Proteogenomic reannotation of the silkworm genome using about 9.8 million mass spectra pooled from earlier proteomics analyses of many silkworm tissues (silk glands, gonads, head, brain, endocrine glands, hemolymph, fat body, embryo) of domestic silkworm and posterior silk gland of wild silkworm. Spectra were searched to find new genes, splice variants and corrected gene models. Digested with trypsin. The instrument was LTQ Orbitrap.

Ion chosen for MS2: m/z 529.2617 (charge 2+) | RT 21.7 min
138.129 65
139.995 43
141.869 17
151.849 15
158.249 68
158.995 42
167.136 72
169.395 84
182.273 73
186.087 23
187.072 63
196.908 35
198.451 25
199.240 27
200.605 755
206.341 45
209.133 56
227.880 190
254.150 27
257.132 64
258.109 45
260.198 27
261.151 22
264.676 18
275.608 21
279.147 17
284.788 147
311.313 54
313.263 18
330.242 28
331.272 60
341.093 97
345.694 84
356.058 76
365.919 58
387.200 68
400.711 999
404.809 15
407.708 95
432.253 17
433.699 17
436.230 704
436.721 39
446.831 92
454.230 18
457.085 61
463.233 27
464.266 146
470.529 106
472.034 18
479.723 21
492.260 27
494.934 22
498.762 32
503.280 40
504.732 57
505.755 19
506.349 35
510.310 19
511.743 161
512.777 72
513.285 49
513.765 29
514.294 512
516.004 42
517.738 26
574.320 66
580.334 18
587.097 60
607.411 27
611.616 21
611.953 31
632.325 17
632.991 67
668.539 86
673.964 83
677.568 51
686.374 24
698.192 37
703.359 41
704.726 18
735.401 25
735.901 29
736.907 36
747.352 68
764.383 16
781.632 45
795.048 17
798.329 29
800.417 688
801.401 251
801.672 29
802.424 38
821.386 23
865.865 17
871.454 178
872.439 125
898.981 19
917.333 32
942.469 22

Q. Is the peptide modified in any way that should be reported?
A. Yes - deamidation on Q2 and deamidation on Q5.

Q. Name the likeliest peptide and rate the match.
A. GQ[+0.9840]APQ[+0.9840]AENLK [0.98]

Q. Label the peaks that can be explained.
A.
- 260.198: y_2
- 503.280: y_4
- 574.320: y_5
- 703.359: y_6
- 800.417: y_7
- 400.711: y_7²⁺
- 871.454: y_8
- 436.230: y_8²⁺
- 187.072: b_2
- 258.109: b_3
- 798.329: b_8
- 279.147: y_5-NH3²⁺

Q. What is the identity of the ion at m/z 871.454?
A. m/z 871.454 corresponds to y_8, i.e. the last 8 residues (APQAENLK), charge 1+.